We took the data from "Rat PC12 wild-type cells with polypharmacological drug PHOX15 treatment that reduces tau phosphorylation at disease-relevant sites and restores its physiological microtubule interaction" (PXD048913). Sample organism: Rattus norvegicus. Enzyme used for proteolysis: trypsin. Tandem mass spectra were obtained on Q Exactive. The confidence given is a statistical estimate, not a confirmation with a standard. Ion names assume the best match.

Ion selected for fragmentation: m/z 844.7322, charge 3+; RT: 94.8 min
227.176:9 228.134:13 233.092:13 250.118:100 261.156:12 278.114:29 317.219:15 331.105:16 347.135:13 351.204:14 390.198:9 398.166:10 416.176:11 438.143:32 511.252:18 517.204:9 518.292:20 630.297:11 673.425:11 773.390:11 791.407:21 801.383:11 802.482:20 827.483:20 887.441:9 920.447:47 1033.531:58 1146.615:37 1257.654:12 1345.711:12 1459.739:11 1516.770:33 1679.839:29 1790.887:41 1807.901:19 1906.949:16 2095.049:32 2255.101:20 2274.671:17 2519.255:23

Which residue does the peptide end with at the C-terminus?
It is lysine (K).

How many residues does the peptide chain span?
A total of 21 residues.

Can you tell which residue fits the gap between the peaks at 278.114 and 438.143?
Measured gap 160.029 versus residue mass 160.031: a match to cysteine (C) with carbamidomethylation.

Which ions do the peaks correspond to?
- a2, 250.12
- y8, 1033.53
- y7, 920.45
- y15-NH3, 1790.89
- y9, 1146.62
- y13, 1516.77
- b3, 438.14
- y18, 2095.05
- y14, 1679.84
- b2, 278.11
- y6, 791.41
- y4, 518.29
- y15, 1807.90
- y16, 1906.95
- internal VQ, 228.13
- y2, 261.16
- y11, 1345.71
- y10-NH3, 1257.65
- y12, 1459.74
- y6-H2O, 773.39
- internal II, 227.18
- y3, 390.20

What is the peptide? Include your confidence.
NYC[+57.0215]STVQYGNAQIIEC[+57.0215]LKENK
Certainty: very strong, 99%

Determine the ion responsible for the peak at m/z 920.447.
The ion observed at m/z 920.447 is y7. It represents the last 7 residues (ECLKENK), charge 1+.